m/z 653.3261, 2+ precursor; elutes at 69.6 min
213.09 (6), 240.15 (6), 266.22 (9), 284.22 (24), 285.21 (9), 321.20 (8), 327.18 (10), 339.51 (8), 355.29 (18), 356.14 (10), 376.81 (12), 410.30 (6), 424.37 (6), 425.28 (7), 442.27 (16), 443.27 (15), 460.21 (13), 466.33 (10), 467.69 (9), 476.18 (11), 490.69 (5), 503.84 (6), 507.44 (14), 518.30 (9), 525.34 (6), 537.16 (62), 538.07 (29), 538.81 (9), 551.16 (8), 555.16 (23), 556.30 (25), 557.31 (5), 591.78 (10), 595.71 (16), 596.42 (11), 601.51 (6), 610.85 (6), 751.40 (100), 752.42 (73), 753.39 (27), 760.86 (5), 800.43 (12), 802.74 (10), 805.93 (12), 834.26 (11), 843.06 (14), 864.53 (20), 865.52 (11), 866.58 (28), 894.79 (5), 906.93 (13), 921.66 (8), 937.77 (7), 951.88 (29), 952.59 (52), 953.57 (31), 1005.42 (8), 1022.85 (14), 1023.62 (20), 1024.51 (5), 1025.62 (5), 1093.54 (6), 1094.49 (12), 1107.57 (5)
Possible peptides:
- DPAASLPFWSSK, probability 0.99
Elemental formula: C61H88N14O18 | Precursor mass error: -1.9 ppm | Bond coverage: 7 of 11 | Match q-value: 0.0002 | Precursor neutral mass: 1304.638 Da | Order not shown by the fragments: D1-P2, P7-F8, S10-K12
Fragment assignments: {"321.20": "y3 +SSK", "507.44": "y4 +W", "751.40": "y6 +PF", "864.53": "y7 +L", "1022.85": "y9 +AS", "1093.54": "y10 +A", "213.09": "b2 +DP", "284.22": "b3 +A", "355.29": "b4 +A", "442.27": "b5 +S", "266.22": "b3-18", "424.37": "b5-18", "425.28": "b5-17", "327.18": "a4", "865.52": "y7 isotope"}

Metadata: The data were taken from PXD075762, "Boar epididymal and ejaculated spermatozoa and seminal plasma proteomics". Species: Sus scrofa domesticus. The study characterises the proteomes of boar epididymal spermatozoa, ejaculated spermatozoa and seminal plasma to identify seminal plasma proteins bound to ejaculated sperm. Pooled samples from several boars were separated by SDS-PAGE into 20 gel bands each, and each band was analysed by nanoLC-MS/MS, in technical triplicate for the sperm samples. Conditions of this sample: strain: Pietrain; material: ejaculated spermatozoa; health: mature fertile; fraction: gel band 3; extract: SDS extraction, SDS-PAGE in-gel tryptic digest. The proteins had been digested by trypsin. The fragmentation method was CID, and the measurements were made on LTQ Orbitrap Velos. The fragment scans are low resolution (about ±0.5 m/z).